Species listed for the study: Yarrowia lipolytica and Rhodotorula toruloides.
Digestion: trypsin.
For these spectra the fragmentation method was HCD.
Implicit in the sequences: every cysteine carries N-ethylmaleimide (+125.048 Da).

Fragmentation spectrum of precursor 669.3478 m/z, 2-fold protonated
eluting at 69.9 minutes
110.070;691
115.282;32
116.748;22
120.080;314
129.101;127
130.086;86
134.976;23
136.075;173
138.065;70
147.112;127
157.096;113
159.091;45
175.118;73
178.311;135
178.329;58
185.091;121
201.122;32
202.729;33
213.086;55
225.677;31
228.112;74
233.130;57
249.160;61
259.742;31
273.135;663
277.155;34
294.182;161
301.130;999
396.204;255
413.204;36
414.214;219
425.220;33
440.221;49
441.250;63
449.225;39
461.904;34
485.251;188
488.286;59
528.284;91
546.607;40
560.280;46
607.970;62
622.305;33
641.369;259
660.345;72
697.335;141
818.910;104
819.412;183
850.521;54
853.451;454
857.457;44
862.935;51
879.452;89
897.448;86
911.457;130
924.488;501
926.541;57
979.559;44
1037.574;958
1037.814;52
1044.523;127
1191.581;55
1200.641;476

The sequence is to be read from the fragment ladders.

The 2+ precursor at m/z 669.3478 corresponds to a neutral mass of 1336.681 Da.

y series read C-terminus first; origin at water plus a proton (19.018):
y1 147.112: +128.094 = K
y2 294.182: +147.070 = F
y3 441.250: +147.068 = F
y4 528.284: +87.034 = S
y5 641.369: +113.085 = L/I
y7 853.451: +212.082 = possibly D + P (order not shown)
y8 924.488: +71.037 = A
y9 1037.574: +113.086 = L/I
y10 1200.641: +163.067 = Y
What remains between the final y ion and the whole peptide (MH+)? 137.05 = H

b fragments, read from the N-terminus, starting with one proton (1.007):
b2 301.130: +300.123 = possibly H + Y, or N + W (order not shown)
b3 414.214: +113.084 = L/I
b4 485.251: +71.037 = A
b6 697.335: +212.084 = possibly D + P (order not shown)
b8 897.448: +200.113 = possibly L/I + S, or T + V (order not shown)
b9 1044.523: +147.075 = F
b10 1191.581: +147.058 = F
From the last b ion up to MH+ less water: 128.10 = K

These singly charged ions give only part of the sequence: HYLA[212.084 Da]LSFFK. Each L may be isoleucine.

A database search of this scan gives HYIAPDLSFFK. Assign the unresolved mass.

212.084 Da is PD, whose residues add up to 212.080.
Whole peptide: calculated 1336.682 Da, measured 1336.681.

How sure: 99%
Assignments:
- 147.112: y1 +K
- 294.182: y2 +F
- 441.250: y3 +F
- 528.284: y4 +S
- 641.369: y5 +L
- 853.451: y7 +PD
- 924.488: y8 +A
- 1037.574: y9 +I
- 1200.641: y10 +Y
- 301.130: b2 +HY
- 414.214: b3 +I
- 485.251: b4 +A
- 697.335: b6 +PD
- 897.448: b8 +LS
- 449.225: b8++
- 1044.523: b9 +F
- 1191.581: b10 +F
- 129.101: y1-H2O
- 130.086: y1-NH3
- 277.155: y2-NH3
- 396.204: b3-H2O
- 879.452: b8-H2O
- 440.221: b8-H2O++
- 273.135: a2
- 660.345: precursor-H2O++
- 185.091: internal-PD-CO
- 201.122: internal-LS
- 213.086: internal-PD
- 413.204: internal-PDLS
- 110.070: immonium H
- 120.080: immonium F
- 136.075: immonium Y